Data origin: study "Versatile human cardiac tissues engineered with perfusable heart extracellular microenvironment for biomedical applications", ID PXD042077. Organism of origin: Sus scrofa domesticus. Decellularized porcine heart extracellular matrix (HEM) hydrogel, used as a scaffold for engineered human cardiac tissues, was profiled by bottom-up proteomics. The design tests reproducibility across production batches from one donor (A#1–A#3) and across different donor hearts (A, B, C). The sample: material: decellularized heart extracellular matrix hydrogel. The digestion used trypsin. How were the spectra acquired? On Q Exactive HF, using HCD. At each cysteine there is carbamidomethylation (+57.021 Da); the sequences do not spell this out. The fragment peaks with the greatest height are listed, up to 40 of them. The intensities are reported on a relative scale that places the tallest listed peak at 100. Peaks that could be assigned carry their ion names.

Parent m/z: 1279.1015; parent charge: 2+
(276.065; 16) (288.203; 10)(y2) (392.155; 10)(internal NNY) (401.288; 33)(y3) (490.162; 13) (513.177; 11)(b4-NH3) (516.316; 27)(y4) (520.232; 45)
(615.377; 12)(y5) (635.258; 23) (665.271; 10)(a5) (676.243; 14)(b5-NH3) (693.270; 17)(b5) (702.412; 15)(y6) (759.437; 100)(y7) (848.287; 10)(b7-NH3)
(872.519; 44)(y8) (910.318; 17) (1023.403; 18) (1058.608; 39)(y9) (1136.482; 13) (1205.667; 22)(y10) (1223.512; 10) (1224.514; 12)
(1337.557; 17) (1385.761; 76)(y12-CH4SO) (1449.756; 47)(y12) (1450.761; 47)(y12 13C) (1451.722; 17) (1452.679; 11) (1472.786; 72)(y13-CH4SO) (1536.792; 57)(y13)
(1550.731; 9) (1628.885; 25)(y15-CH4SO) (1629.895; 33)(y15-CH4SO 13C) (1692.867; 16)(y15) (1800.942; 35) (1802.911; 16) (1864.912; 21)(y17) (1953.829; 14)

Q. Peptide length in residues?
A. The peptide is 22 residues long.

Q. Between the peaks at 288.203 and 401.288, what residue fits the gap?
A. A difference of 113.085 is observed; it matches leucine or isoleucine (L/I), residue mass 113.084.

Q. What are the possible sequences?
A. WDNNYGDGVSPM(ox)FWIGSVDILR
Confidence in the match: 0.99

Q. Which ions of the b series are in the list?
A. b5.

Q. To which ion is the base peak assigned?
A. m/z 759.437 is assigned as y7, that is, the last 7 residues (GSVDILR), charge 1+.

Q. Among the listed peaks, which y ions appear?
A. y2, y3, y4, y5, y6, y7, y8, y9, y10, y12, y13, y15 and y17.

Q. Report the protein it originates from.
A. Protein-glutamine gamma-glutamyltransferase 2 (TGM2, A0A0B8RZZ6), residues 241 to 262.